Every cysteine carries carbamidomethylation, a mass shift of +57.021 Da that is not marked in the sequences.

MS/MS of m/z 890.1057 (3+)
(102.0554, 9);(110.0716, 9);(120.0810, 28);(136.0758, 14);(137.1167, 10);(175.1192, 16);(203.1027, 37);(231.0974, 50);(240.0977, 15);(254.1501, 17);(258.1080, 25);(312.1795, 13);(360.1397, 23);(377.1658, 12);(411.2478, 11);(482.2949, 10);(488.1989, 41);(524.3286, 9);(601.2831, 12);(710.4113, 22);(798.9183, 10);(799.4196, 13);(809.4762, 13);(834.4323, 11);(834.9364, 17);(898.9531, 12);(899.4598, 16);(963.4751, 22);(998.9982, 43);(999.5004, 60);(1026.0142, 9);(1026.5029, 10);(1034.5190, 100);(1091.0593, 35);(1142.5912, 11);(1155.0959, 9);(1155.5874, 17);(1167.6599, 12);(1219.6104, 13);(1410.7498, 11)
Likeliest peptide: TEEQIAAEEAWNETEKVWLVHR
ID confidence: near certain
PTMs: none
Molecular formula: C118H178N32O39
Backbone bonds with an ion: 17 of 21
Protein's organism: Homo sapiens
Observed mass: 2667.295 Da
Order taken from the database: T1-E2, N12-E13, T14-K16
Peak identities:
(102.0554, 9) <imm(E)>;(110.0716, 9) <imm(H)>;(120.0810, 28) <?>;(136.0758, 14) <?>;(137.1167, 10) <?>;(175.1192, 16) <y1>;(203.1027, 37) <a2>;(231.0974, 50) <b2>;(240.0977, 15) <int(EQ-H2O)>;(254.1501, 17) <?>;(258.1080, 25) <int(EQ)>;(312.1795, 13) <y2>;(360.1397, 23) <b3>;(377.1658, 12) <?>;(411.2478, 11) <y3>;(482.2949, 10) <?>;(488.1989, 41) <b4>;(524.3286, 9) <y4>;(601.2831, 12) <b5>;(710.4113, 22) <y5>;(798.9183, 10) <y12^2+>;(799.4196, 13) <y12^2+ 13C>;(809.4762, 13) <y6>;(834.4323, 11) <y13^2+>;(834.9364, 17) <y13^2+ 13C>;(898.9531, 12) <y14^2+>;(899.4598, 16) <y14^2+ 13C>;(963.4751, 22) <y15^2+>;(998.9982, 43) <y16^2+>;(999.5004, 60) <y16^2+ 13C>;(1026.0142, 9) <y17-NH3^2+>;(1026.5029, 10) <?>;(1034.5190, 100) <y17^2+>;(1091.0593, 35) <y18^2+>;(1142.5912, 11) <?>;(1155.0959, 9) <y19^2+>;(1155.5874, 17) <y19^2+ 13C>;(1167.6599, 12) <y9>;(1219.6104, 13) <y20^2+>;(1410.7498, 11) <y11>

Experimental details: Taxon: Homo sapiens. Experimental condition: extract: whole proteome; method: triplex SILAC (light/medium/heavy), basic reversed-phase fractionation, Q Exactive; silac mix: light DMSO, medium lenalidomide 1 uM, heavy lenalidomide 10 uM; fraction: 02. Enzyme: trypsin. Ion dissociation was performed by HCD.